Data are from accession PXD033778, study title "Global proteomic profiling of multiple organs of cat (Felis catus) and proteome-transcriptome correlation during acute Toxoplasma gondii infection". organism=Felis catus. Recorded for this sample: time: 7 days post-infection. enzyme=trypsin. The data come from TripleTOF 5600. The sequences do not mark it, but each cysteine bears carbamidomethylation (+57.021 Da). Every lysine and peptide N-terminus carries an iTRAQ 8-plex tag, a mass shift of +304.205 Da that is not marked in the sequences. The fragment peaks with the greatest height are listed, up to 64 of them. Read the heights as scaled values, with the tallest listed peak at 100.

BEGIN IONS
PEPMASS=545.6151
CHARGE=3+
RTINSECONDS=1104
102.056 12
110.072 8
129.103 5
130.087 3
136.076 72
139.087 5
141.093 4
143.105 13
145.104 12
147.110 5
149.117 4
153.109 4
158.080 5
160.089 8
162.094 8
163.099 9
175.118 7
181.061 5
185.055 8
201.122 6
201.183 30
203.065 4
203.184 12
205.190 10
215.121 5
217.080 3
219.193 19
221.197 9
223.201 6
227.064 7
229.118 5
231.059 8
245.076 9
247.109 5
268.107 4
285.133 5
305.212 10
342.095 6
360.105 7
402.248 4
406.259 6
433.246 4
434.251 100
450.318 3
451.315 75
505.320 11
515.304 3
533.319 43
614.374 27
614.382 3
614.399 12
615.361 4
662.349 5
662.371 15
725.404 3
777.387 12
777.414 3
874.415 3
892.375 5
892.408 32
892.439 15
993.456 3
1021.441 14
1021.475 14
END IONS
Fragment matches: 102.056: imm(E); 136.076: imm(Y); 201.122: int(VE-CO); 203.065: int(DD-CO); 217.080: int(ED-CO); 227.064: int(ED-H2O); 229.118: int(VE); 231.059: int(DD); 245.076: int(ED); 305.212: tag ion; 406.259: a1; 434.251: b1; 451.315: y1; 505.320: a2; 515.304: b2-H2O; 533.319: b2; 614.382: y2; 662.371: b3; 725.404: y3-H2O; 777.387: b4; 874.415: b5-H2O; 892.408: b5; 993.456: a6; 1021.475: b6
Candidates, best first:
* EVEDDEYK | 0.99
Mods: only the fixed ones | Chemical formula: C57[13C]14H111N15[15N]2O26 | Calculated monoisotopic mass: 1633.8297 Da | Mass error: -3.8 ppm | Share of listed intensity explained: 59% | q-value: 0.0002 | From protein: Histidine kinase/HSP90-like ATPase domain-containing protein (HSP90B1, A0ABI7Y6C6)